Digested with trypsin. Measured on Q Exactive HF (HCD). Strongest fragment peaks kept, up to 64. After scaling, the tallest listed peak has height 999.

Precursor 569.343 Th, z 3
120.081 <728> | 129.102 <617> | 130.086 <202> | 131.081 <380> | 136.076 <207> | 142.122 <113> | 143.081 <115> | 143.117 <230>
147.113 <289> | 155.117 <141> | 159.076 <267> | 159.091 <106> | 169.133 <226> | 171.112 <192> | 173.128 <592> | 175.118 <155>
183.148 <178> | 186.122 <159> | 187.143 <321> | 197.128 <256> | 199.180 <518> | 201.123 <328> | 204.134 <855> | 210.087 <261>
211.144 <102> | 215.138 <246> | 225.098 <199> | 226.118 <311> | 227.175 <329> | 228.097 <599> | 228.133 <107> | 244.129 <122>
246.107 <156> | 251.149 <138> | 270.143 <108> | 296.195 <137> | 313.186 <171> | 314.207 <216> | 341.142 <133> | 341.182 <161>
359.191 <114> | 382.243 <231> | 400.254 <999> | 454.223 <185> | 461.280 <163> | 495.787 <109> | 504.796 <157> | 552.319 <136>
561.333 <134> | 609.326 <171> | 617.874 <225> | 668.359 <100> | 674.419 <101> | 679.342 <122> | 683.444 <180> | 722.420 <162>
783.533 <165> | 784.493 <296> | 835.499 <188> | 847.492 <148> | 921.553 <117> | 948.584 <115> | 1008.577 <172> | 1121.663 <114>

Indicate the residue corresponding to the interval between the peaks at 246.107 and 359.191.
Delta = 113.084; match: leucine or isoleucine (L/I) (residue mass 113.084).

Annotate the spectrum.
129.102 = y(1)-H2O, 130.086 = y(1)-NH3, 131.081 = a(2), 147.113 = y(1), 159.076 = b(2), 186.122 = y(2)-H2O, 204.134 = y(2), 228.097 = b(3)-H2O, 246.107 = b(3), 296.195 = int(SLI-H2O), 314.207 = int(SLI), 341.182 = b(4)-H2O, 359.191 = b(4), 382.243 = y(4)-H2O, 400.254 = y(4), 461.280 = y(9)²⁺, 495.787 = y(10)-H2O²⁺, 504.796 = y(10)²⁺, 561.333 = y(11)²⁺, 617.874 = y(12)²⁺, 674.419 = y(13)²⁺, 683.444 = y(7), 784.493 = y(8), 921.553 = y(9), 1008.577 = y(10), 1121.663 = y(11)

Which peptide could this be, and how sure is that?
ASSLILLSHTLGLPVGK (confidence 99%)